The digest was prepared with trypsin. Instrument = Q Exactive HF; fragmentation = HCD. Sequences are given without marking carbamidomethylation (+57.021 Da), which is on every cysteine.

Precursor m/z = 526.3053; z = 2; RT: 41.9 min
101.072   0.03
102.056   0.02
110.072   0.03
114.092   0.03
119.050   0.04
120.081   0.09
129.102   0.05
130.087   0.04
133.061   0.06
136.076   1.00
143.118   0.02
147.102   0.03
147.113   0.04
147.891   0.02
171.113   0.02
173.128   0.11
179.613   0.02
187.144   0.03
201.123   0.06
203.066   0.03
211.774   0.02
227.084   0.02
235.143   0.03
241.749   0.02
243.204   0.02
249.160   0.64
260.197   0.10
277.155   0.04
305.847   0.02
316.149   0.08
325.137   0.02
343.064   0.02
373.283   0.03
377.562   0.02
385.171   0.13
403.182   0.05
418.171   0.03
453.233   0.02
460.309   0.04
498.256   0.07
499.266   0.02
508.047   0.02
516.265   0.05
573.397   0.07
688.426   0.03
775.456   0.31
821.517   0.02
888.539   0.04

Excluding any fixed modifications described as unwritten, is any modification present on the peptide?
No modification to report.

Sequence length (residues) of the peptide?
9 residues.

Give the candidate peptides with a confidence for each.
YISDISLLK (prob. 99%)

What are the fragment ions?
147.113 -> y1 | 260.197 -> y2 | 373.283 -> y3 | 460.309 -> y4 | 573.397 -> y5 | 688.426 -> y6 | 775.456 -> y7 | 888.539 -> y8 | 277.155 -> b2 | 129.102 -> y1-H2O | 130.087 -> y1-NH3 | 249.160 -> a2 | 173.128 -> IS-CO internal | 201.123 -> IS internal | 203.066 -> SD internal | 316.149 -> ISD internal | 403.182 -> SDIS internal | 136.076 -> immonium Y

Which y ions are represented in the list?
y1, y2, y3, y4, y5, y6, y7 and y8.